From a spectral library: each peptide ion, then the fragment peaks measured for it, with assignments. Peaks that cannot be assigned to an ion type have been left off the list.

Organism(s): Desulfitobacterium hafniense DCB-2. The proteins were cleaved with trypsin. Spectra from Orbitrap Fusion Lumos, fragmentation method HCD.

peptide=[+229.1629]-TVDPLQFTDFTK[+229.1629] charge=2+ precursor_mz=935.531
1440.763 -- 0.03 "y10"
1325.738 -- 0.29 "y9"
1307.728 -- 0.03 "y9-H2O"
1246.660 -- 0.08 "b9"
1228.685 -- 0.03 "y8"
1115.601 -- 0.07 "y7"
1098.572 -- 0.05 "y7-NH3"
1097.590 -- 0.02 "y7-H2O"
1030.583 -- 0.04 "b7"
987.541 -- 0.16 "y6"
883.514 -- 0.09 "b6"
855.520 -- 0.05 "a6"
840.472 -- 0.16 "y5"
822.462 -- 0.02 "y5-H2O"
755.455 -- 0.09 "b5"
739.424 -- 0.09 "y4"
727.461 -- 0.07 "a5"
702.351 -- 0.03 "int(PLQFTD)"
642.370 -- 0.06 "b4"
624.397 -- 0.26 "y3"
545.318 -- 1.00 "b3"
527.306 -- 0.04 "b3-H2O"
477.327 -- 0.12 "y2"
430.290 -- 0.17 "b2"
412.279 -- 0.03 "b2-H2O"
402.295 -- 0.11 "a2"
376.279 -- 0.21 "y1"
339.205 -- 0.10 "int(PLQ)"
331.220 -- 0.30 "b1"
303.225 -- 0.11 "a1"
230.172 -- 0.59 "whole tag"
213.089 -- 0.02 "int(DP)"
211.146 -- 0.04 "int(PL)"
183.151 -- 0.05 "int(PL-CO)"
120.082 -- 0.04 "imm F"
101.072 -- 0.02 "imm Q"
Certainty: near certain

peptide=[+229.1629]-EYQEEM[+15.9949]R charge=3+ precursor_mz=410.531
522.281 -- 0.21 "b2"
494.285 -- 0.18 "a2"
387.202 -- 0.28 "y3-CH4SO"
359.216 -- 1.00 "b1"
331.221 -- 0.50 "a1"
322.157 -- 0.11 "y2"
258.158 -- 0.31 "y2-CH4SO"
230.172 -- 0.61 "whole tag"
175.120 -- 0.39 "y1"
158.094 -- 0.16 "y1-NH3"
136.077 -- 0.82 "imm Y"
102.056 -- 0.16 "imm E"
101.072 -- 0.09 "imm Q"
Certainty: very likely

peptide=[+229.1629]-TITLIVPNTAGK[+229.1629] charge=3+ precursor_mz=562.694
870.591 -- 0.16 "b6"
842.596 -- 0.04 "a6"
816.482 -- 0.33 "y6"
799.462 -- 0.06 "y6-NH3"
798.471 -- 0.05 "y6-H2O"
771.522 -- 0.69 "b5"
743.528 -- 0.06 "a5"
719.429 -- 0.23 "y5"
702.405 -- 0.05 "y5-NH3"
701.417 -- 0.04 "y5-H2O"
658.438 -- 1.00 "b4"
640.426 -- 0.13 "b4-H2O"
630.443 -- 0.10 "a4"
605.386 -- 0.30 "y4"
587.374 -- 0.03 "y4-H2O"
545.353 -- 0.47 "b3"
527.342 -- 0.12 "b3-H2O"
517.358 -- 0.04 "a3"
504.337 -- 0.32 "y3"
444.305 -- 0.14 "b2"
433.300 -- 0.57 "y2"
416.310 -- 0.02 "a2"
416.273 -- 0.04 "y2-NH3"
408.745 -- 0.07 "y6²⁺"
400.232 -- 0.04 "y6-NH3²⁺"
399.740 -- 0.06 "y6-H2O²⁺"
376.278 -- 0.16 "y1"
351.213 -- 0.06 "y5-H2O²⁺"
331.220 -- 0.08 "b1"
313.152 -- 0.10 "int(PNT)"
303.224 -- 0.03 "a1"
295.142 -- 0.11 "int(PNT-H2O)"
294.192 -- 0.02 "y4-H2O²⁺"
230.171 -- 0.33 "whole tag"
216.099 -- 0.05 "int(NT)"
212.104 -- 0.29 "int(PN)"
184.109 -- 0.06 "int(PN-CO)"
Certainty: near certain

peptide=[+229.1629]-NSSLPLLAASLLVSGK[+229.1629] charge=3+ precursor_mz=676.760
1165.685 -- 0.15 "b10-H2O"
1096.665 -- 0.04 "b9"
1074.677 -- 0.02 "y9"
1025.625 -- 0.08 "b8"
954.589 -- 0.21 "b7"
932.604 -- 0.04 "y7"
845.573 -- 0.04 "y6"
841.504 -- 1.00 "b6"
732.487 -- 0.28 "y5"
631.366 -- 0.78 "b4"
619.402 -- 0.53 "y4"
613.355 -- 0.05 "b4-H2O"
603.371 -- 0.06 "a4"
520.333 -- 0.62 "y3"
518.280 -- 0.07 "b3"
502.324 -- 0.04 "y8²⁺"
490.286 -- 0.03 "a3"
433.300 -- 0.58 "y2"
395.269 -- 0.03 "int(PLLA)"
376.279 -- 0.18 "y1"
324.230 -- 0.09 "int(LPL)"
230.172 -- 0.17 "whole tag"
230.115 -- 0.03 "int(AAS)"
212.104 -- 0.08 "int(AAS-H2O)"
211.145 -- 0.10 "int(LP)"
201.125 -- 0.04 "int(SL)"
185.130 -- 0.04 "int(LA)"
183.150 -- 0.08 "int(LP-CO)"
173.129 -- 0.03 "int(SL-CO)"
Certainty: near certain